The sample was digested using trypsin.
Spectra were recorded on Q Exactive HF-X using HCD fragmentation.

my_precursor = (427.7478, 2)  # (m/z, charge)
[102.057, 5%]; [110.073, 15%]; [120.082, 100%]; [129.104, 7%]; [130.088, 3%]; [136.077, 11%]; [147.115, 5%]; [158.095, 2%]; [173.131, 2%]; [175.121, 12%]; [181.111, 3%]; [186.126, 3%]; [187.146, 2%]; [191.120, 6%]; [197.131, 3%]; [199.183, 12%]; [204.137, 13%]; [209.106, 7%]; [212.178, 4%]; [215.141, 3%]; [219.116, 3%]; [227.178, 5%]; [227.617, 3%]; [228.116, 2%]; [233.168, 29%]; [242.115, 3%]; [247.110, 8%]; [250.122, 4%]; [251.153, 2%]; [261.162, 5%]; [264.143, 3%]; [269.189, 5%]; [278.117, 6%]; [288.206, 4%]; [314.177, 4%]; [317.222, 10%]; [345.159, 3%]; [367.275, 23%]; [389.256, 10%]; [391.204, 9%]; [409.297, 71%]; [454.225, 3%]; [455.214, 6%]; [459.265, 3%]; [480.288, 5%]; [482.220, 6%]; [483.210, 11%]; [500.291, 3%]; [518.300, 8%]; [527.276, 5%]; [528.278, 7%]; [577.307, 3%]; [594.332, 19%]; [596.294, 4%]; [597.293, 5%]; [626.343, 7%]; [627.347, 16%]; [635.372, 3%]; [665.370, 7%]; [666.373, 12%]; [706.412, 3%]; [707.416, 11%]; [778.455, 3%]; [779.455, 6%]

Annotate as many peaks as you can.
147.115 -> y1 | 204.137 -> y2 | 317.222 -> y3 | 480.288 -> y4 | 594.332 -> y5 | 707.416 -> y6 | 261.162 -> b2 | 129.104 -> y1-H2O | 130.088 -> y1-NH3 | 186.126 -> y2-H2O | 577.307 -> y5-NH3 | 233.168 -> a2 | 391.204 -> int(LNY) | 120.082 -> immonium F | 136.077 -> immonium Y

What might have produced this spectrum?
FLNYLGK
Match probability: 0.99
Also possible: nothing close
Likely also present: QYAHLFETLR (3+, m/z 426.56): 175.121 -> y1 | 288.206 -> y2 | 389.256 -> y3 | 518.300 -> y4 | 665.370 -> y5 | 778.455 -> y6